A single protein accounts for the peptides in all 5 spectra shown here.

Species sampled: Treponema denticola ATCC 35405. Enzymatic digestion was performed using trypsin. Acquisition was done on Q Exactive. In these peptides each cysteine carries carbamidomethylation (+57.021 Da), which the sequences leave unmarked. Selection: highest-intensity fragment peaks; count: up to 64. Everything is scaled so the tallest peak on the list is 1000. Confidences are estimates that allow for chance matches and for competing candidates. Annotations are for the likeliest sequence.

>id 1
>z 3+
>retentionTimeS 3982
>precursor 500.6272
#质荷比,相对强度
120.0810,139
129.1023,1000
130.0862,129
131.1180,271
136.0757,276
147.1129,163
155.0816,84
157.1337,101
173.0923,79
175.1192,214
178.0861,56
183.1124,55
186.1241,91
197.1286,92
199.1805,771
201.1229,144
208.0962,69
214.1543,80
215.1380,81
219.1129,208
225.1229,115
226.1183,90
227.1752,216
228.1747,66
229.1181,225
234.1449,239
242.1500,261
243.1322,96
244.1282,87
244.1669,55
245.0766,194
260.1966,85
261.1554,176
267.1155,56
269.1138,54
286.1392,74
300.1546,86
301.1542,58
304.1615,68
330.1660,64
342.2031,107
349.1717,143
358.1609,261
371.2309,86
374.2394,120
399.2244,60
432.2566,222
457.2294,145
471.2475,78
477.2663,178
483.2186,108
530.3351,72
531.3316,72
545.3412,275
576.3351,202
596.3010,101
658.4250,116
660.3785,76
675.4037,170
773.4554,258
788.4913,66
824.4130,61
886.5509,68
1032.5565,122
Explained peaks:
y1	147.1129
y2	234.1449
y3	349.1717
y4	477.2663
y5	576.3351
y6	675.4037
y7	788.4913
y9	1032.5565
b2	242.1500
y1-18	129.1023
y1-17	130.0862
b2-17	225.1229
a2	214.1543
Possible sequences:
1. LQIIDEIVVKDSK (confidence 99%)

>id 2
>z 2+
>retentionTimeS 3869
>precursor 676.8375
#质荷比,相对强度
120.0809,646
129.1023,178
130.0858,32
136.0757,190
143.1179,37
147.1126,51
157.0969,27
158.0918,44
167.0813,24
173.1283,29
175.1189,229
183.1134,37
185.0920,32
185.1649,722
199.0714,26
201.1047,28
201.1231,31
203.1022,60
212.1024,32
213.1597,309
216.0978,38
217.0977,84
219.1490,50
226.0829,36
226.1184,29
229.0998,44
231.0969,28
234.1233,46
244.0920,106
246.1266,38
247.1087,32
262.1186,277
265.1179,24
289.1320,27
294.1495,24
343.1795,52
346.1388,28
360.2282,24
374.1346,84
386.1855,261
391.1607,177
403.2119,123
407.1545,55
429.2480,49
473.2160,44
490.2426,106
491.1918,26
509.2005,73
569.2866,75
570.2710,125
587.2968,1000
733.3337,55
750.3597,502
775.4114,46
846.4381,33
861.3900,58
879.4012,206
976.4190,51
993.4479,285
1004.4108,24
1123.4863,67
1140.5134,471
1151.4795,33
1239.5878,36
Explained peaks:
y1	175.1189
y3	403.2119
y4	490.2426
y5	587.2968
y5(2+)	294.1495
y6	750.3597
y7	879.4012
y8	993.4479
y9	1140.5134
y10	1239.5878
b2	213.1597
b3	360.2282
y1-17	158.0918
y2-17	289.1320
y3-17	386.1855
y4-17	473.2160
y5-18	569.2866
y5-17	570.2710
y6-17	733.3337
y7-18	861.3900
y8-17	976.4190
y9-17	1123.4863
a2	185.1649
PS-28 internal	157.0969
PS-18 internal	167.0813
PS internal	185.0920
PM-28 internal	201.1047
NE-28 internal	216.0978
NE-18 internal	226.0829
PM internal	229.0998
FN-28 internal	234.1233
NE internal	244.0920
FN internal	262.1186
FNE internal	391.1607
NEY internal	407.1545
imm F	120.0809
imm Y	136.0757
Possible sequences:
1. LVFNEYPSPMR (confidence 99%)

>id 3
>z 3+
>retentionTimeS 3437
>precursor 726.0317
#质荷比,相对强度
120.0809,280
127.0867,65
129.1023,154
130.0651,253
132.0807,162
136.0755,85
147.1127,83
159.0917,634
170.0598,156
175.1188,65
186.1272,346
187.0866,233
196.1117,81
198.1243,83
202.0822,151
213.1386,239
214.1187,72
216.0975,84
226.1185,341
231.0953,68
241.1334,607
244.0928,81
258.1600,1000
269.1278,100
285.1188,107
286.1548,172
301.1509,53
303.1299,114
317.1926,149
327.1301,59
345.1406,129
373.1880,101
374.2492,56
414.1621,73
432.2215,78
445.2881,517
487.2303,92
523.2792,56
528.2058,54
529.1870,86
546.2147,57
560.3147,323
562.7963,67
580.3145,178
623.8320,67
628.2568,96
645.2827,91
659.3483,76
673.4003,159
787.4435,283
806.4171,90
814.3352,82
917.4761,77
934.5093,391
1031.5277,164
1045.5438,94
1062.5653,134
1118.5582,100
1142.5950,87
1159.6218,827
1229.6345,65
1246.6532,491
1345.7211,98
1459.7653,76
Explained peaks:
y1	147.1127
y3	374.2492
y4	445.2881
y5	560.3147
y6	673.4003
y7	787.4435
y8	934.5093
y9	1062.5653
y10	1159.6218
y10(2+)	580.3145
y11	1246.6532
y11(2+)	623.8320
y12	1345.7211
y13	1459.7653
b2	286.1548
b3	373.1880
b4	487.2303
y1-18	129.1023
y8-17	917.4761
y9-17	1045.5438
y9-17(2+)	523.2792
y10-17	1142.5950
y11-17	1229.6345
b7-17	814.3352
a2	258.1600
PQ-28 internal	198.1243
SN internal	202.0822
NV internal	214.1187
NT internal	216.0975
PQ internal	226.1185
TE internal	231.0953
EN internal	244.0928
SNT-18 internal	285.1188
VSN internal	301.1509
SNT internal	303.1299
NTE-18 internal	327.1301
NTE internal	345.1406
imm F	120.0809
imm W	159.0917
Possible sequences:
1. WVSNTENVSPQFNIDAARK (confidence 99%)

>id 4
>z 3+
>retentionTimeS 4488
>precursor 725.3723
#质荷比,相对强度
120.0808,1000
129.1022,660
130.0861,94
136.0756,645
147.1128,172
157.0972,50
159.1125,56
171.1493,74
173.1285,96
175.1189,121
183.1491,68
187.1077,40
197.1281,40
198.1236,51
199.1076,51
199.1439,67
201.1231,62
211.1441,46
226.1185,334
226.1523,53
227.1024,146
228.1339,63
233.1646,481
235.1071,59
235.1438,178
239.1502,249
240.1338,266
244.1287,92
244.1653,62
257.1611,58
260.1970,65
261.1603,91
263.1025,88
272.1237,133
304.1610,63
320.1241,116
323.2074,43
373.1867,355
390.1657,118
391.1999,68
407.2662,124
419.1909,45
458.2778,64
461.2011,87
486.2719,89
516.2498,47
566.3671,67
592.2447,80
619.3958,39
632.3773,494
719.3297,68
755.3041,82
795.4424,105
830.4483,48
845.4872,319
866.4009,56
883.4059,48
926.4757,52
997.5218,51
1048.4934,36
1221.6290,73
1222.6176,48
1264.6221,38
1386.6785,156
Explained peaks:
y1	147.1128
y2	260.1970
y3	407.2662
y5	632.3773
y6	795.4424
y7	926.4757
y8	997.5218
y11	1386.6785
b2	261.1603
y1-18	129.1022
y1-17	130.0861
a2	233.1646
DGV internal	272.1237
FDG internal	320.1241
PQF internal	373.1867
PEY internal	390.1657
FDGV internal	419.1909
PEYA internal	461.2011
PQFI internal	486.2719
PEYAM internal	592.2447
PEYAMY internal	755.3041
imm F	120.0808
imm Y	136.0756
Possible sequences:
1. IFDGVQKPEYAMYPQFIK (confidence 99%)

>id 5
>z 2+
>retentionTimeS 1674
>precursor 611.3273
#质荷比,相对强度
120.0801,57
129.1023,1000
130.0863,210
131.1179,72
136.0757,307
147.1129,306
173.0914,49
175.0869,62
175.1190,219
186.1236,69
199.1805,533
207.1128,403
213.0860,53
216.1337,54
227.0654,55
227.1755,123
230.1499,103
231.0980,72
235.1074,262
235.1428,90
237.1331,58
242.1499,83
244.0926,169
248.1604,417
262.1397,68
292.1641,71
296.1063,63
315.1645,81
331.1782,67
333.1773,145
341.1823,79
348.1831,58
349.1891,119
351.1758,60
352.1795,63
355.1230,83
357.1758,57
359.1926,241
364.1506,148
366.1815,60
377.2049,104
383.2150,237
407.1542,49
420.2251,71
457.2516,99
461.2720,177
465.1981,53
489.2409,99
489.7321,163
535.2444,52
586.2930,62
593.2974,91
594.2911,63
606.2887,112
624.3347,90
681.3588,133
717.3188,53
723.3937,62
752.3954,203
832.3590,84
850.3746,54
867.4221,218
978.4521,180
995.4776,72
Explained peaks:
y1	147.1129
y2	262.1397
y3	333.1773
y4	461.2720
y5	624.3347
y6	681.3588
y6(2+)	341.1823
y7	752.3954
y8	867.4221
y9	995.4776
b2	227.1755
y1-18	129.1023
y1-17	130.0863
y3-18	315.1645
y9-17	978.4521
y9-18(2+)	489.2409
y9-17(2+)	489.7321
a2	199.1805
DAG internal	244.0926
GYK internal	349.1891
LQD internal	357.1758
DAGY internal	407.1542
AGYK internal	420.2251
imm Y	136.0757
Possible sequences:
1. ILQDAGYKADK (confidence 99%)

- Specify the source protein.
  Oligopeptide/dipeptide ABC transporter, periplasmic peptide-binding protein (TDE_0398, Q73QP5).

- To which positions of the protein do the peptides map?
  LQIIDEIVVKDSK (139-151), LVFNEYPSPMR (274-284), IFDGVQKPEYAMYPQFIK (316-333), WVSNTENVSPQFNIDAARK (334-352), ILQDAGYKADK (353-363).

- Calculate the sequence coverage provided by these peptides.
  The peptides cover 72 of the 527 residues, i.e. 14%.